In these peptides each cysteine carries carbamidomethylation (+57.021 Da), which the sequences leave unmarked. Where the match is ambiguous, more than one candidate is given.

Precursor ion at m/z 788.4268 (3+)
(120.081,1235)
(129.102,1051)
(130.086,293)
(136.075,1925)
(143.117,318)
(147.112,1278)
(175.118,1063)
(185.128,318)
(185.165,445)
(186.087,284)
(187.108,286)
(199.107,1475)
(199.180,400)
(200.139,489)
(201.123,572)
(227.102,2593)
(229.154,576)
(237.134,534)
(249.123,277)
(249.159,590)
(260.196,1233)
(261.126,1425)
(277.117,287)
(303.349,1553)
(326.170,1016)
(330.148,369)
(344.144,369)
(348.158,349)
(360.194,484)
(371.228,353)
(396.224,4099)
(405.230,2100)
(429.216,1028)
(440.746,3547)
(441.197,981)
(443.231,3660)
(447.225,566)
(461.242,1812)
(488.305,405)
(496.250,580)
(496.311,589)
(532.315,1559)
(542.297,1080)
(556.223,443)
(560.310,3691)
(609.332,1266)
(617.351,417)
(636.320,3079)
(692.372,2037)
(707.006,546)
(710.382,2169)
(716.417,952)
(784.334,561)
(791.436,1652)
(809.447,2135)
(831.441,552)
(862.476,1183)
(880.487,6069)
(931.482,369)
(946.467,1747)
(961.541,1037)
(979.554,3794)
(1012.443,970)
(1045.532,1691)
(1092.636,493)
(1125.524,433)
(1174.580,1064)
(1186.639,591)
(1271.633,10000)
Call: VHTSAITVAVIPEVDDVEVELK 99%
Modifications: none
Calculated monoisotopic mass: 2362.2632 Da
Precursor neutral mass: 2362.259 Da
Residues whose order the peaks leave open: V1-H2, T3-A5, V19-E20
Fragment ions:
1271.63  y11
880.49  b9
396.22  b8-H2O^2+
979.55  b10
440.75  b9^2+
636.32  y11^2+
227.10  int. PE
710.38  b7
809.45  b8
405.23  b8^2+
692.37  b7-H2O
946.47  y8
1045.53  y9
791.44  b8-H2O
199.11  int. PE-CO
147.11  y1
609.33  b6
260.20  y2
862.48  b9-H2O
1174.58  y10
129.10  y1-H2O
961.54  b10-H2O
326.17  int. PEV
441.20  int. PEVD
716.42  y6
496.25  b5
201.12  int. TV
831.44  y7
237.13  b2
1092.64  b11
556.22  int. PEVDD
617.35  y5
488.31  y4
344.14  int. EVD
371.23  y3-H2O
185.13  int. AI
130.09  y1-NH3

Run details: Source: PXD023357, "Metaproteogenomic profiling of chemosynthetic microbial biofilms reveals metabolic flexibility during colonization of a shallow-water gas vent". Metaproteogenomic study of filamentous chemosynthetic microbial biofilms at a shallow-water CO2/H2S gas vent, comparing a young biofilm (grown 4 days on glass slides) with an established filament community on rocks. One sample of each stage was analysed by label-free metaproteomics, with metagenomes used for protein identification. Experimental condition: organism: microbial mat metagenome (Epsilon- and Gammaproteobacteria); material: filamentous microbial biofilm; setting: shallow-water marine gas vent, about 3 m depth; extract: total protein, Laemmli buffer and urea, in-gel trypsin digest; method: label-free nanoLC-MS/MS, C18, Q Exactive HF, data-dependent acquisition. The proteins underwent trypsin digestion.